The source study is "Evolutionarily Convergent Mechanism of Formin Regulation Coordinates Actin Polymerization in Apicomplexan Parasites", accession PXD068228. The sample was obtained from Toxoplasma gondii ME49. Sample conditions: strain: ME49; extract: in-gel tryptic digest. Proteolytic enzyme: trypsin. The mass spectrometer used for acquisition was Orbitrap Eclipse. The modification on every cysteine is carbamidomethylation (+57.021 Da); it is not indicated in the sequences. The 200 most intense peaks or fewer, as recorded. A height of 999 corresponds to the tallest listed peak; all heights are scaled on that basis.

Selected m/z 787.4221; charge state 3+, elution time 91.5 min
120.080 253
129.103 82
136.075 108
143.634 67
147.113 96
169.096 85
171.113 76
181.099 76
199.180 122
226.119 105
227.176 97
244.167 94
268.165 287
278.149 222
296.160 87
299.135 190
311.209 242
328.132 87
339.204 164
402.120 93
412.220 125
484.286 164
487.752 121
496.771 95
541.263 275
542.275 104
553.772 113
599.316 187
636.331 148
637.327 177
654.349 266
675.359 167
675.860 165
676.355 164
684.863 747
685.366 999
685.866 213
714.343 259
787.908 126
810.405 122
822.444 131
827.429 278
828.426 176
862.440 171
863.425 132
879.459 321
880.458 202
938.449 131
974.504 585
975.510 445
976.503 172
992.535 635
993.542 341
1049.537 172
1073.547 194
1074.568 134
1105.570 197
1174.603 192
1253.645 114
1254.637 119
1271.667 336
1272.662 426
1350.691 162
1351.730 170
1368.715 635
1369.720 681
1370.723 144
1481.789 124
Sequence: LGPAPSNLELPPTVFLDDHTVK
Est. probability: 0.99
Modified residues: none
Chemical formula: C108H170N26O33
Theoretical neutral mass: 2359.2424 Da
Mass error: +0.9 ppm
From protein: Ubiquinol cytochrome c oxidoreductase, putative (TGME49_320220, A0A125YZC1)
Residues: 464-485
Species: Toxoplasma gondii
Neutral mass: 2359.244 Da
Peak annotations:
ion	m/z
imm(F)	120.080
y1-H2O+	129.103
y1+	147.113
int. PA	169.096
b2+	171.113
int. GPA	226.119
b3+	268.165
int. PPT-H2O	278.149
int. PPT	296.160
int. PSN	299.135
a4+	311.209
b4+	339.204
int. PSNL	412.220
y4+	484.286
y8++	487.752
int. PSNLE	541.263
y5+	599.316
y11++	636.331
b7+	637.327
int. PSNLEL	654.349
y12++	684.863
y12++ isotope	685.366
y12++ 2nd isotope	685.866
y6+	714.343
y7-NH3+	810.405
y7+	827.429
y7+ isotope	828.426
b9-NH3+	862.440
b9+	879.459
b9+ isotope	880.458
y8+	974.504
y8+ isotope	975.510
b10+	992.535
b10+ isotope	993.542
b20-NH3++	1049.537
y9+	1073.547
y10+	1174.603
y11-H2O+	1253.645
y11-NH3+	1254.637
y11+	1271.667
y11+ isotope	1272.662
y12-H2O+	1350.691
y12+	1368.715
b14-NH3+	1369.720
b14-NH3+ isotope	1370.723
y13+	1481.789